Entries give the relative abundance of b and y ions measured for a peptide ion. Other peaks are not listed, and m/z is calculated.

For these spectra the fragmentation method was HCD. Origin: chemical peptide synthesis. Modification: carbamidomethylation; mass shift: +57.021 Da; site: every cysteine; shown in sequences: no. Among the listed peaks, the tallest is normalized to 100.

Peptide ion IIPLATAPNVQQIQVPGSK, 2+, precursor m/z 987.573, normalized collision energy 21
<peaks>
(874.489, 100) y17++
(388.219, 68) y4+
(1294.711, 36) y12+
(680.434, 22) b7+
(1586.927, 9) b15+
(508.349, 9) b5+
(609.397, 8) b6+
(1466.796, 7) y14+
(1365.749, 6) y13+
(487.287, 6) y5+
(615.346, 6) y6+
(227.175, 4) b2+
(984.547, 3) y9+
(728.430, 2) y7+
(324.228, 2) b3+
(437.312, 2) b4+
(1537.833, 2) y15+
(1359.799, 2) b13+
(856.489, 2) y8+
(990.598, 2) b10+
(931.031, 2) y18++
(1747.970, 1) y17+
(769.420, 1) y15++
(683.378, 1) y13++
(1487.858, 1) b14+
(647.859, 1) y12++
(291.166, 1) y3+
(1246.715, 1) b12+
(733.902, 1) y14++
(1118.657, 1) b11+
(1083.616, 1) y10+
(147.113, 1) y1+
(1197.659, 1) y11+
(234.145, 1) y2+
(777.487, 1) b8+
(891.530, 1) b9+
(1650.917, 1) y16+
</peaks>

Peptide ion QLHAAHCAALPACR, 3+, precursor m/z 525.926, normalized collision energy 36
<peaks>
(503.239, 100) y4+
(687.361, 33) y6+
(758.398, 26) y7+
(616.324, 20) y5+
(918.428, 18) y8+
(175.119, 14) y1+
(252.123, 13) y4++
(406.187, 9) y3+
(329.675, 7) b6++
(409.690, 6) b7++
(667.814, 6) y12++
(445.208, 5) b8++
(335.150, 4) y2+
(528.247, 4) y9++
(1055.487, 4) y9+
(599.284, 4) y11++
(1126.524, 4) y10+
(658.342, 3) b6+
(379.209, 3) b3+
(480.727, 2) b9++
(521.283, 2) b5+
(450.246, 1) b4+
(563.766, 1) y10++
(242.150, 1) b2+
</peaks>

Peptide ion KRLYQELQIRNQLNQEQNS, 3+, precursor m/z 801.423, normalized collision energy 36
<peaks>
(1028.058, 100) b16++
(899.508, 98) b14++
(785.944, 69) b12++
(842.486, 61) b13++
(963.537, 58) b15++
(664.893, 29) b10++
(220.093, 29) y2+
(721.915, 25) b11++
(1092.088, 25) b17++
(466.272, 16) b7++
(792.908, 16) y13++
(106.050, 14) y1+
(818.452, 14) b6+
(285.203, 10) b2+
(1172.679, 10) b9+
(348.151, 8) y3+
(530.301, 8) b8++
(672.337, 6) y11++
</peaks>